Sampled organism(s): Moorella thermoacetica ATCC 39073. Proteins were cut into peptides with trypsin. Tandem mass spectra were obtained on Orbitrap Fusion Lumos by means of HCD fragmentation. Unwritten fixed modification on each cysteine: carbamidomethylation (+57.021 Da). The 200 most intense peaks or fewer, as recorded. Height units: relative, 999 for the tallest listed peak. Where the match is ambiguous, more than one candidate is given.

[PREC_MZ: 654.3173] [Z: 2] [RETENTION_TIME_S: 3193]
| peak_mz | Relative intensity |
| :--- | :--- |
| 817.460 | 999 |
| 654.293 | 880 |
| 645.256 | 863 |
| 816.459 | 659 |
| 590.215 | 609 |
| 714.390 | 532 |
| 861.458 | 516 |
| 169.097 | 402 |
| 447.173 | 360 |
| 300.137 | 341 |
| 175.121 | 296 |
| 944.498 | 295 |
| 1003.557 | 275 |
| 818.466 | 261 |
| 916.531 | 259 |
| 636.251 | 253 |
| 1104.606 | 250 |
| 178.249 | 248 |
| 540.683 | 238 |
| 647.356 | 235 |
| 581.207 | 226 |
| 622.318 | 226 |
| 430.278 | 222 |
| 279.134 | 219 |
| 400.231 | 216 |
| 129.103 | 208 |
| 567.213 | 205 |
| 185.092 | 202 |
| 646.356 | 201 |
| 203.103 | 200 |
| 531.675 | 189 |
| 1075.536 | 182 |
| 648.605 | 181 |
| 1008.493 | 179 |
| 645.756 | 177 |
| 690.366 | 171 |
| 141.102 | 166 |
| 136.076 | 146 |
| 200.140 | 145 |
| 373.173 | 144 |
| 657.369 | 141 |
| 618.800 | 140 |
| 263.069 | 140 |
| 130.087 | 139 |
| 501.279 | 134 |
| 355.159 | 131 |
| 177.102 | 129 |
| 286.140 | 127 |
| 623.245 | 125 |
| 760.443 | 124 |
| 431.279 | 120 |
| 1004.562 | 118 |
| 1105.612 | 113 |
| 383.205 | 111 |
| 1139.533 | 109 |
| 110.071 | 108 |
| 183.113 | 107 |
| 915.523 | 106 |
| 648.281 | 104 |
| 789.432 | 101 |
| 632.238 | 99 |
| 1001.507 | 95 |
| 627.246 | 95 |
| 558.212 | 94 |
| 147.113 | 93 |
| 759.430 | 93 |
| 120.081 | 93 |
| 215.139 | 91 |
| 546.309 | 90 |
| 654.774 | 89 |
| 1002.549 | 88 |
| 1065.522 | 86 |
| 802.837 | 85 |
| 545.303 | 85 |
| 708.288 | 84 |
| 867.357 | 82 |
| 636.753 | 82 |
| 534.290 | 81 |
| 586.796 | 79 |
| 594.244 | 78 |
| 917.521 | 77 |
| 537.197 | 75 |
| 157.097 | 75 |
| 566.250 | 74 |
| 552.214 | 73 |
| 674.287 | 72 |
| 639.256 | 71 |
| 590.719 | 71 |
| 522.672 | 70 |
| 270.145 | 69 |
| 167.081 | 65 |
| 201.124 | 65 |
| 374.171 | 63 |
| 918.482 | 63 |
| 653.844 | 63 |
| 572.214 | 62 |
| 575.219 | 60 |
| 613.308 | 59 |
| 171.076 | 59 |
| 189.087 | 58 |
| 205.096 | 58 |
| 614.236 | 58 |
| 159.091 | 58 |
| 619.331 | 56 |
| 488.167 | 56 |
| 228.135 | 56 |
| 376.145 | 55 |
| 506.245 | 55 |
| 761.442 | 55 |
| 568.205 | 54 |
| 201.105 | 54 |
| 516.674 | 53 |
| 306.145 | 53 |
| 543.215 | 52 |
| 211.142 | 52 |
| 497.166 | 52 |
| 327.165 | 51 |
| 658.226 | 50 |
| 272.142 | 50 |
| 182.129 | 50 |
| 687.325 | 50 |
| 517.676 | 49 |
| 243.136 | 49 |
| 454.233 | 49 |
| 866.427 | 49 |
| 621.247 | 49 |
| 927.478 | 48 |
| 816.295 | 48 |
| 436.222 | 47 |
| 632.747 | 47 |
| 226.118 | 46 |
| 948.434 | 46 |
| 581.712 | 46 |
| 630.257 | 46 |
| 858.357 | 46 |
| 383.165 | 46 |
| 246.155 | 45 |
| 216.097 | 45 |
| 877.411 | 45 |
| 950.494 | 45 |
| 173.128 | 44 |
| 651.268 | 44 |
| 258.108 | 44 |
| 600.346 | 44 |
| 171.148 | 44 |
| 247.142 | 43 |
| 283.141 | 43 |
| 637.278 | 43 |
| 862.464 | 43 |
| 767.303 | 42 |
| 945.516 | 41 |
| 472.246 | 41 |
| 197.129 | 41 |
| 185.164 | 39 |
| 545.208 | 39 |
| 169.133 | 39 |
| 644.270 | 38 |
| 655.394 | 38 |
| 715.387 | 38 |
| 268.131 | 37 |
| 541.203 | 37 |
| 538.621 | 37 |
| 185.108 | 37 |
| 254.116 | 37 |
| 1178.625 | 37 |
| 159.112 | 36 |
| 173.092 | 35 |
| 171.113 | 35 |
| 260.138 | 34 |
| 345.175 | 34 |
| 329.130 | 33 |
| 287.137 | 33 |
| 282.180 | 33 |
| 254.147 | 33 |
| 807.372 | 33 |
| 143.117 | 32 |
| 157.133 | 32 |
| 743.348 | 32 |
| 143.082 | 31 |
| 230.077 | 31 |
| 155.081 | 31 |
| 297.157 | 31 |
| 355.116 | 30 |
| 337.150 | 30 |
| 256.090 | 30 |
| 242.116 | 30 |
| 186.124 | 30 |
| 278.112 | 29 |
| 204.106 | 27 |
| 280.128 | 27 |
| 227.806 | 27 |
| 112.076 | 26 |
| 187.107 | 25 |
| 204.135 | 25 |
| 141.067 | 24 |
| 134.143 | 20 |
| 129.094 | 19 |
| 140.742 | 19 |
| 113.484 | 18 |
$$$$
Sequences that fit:
* LEM[+15.9949]EVALMAER (prob. 90%)
Mods: oxidation on M3
Theoretical neutral mass: 1306.6261 Da
Matched intensity: 5%
Species: Moorella thermoacetica
What each peak is:
175.121 → y1 +R
506.245 → y4 +MAE
619.331 → y5 +L
690.366 → y6 +A
789.432 → y7 +V
918.482 → y8 +E
1065.522 → y9 +M[+15.9949]
243.136 → b2 +LE
287.137 → y2-NH3
215.139 → a2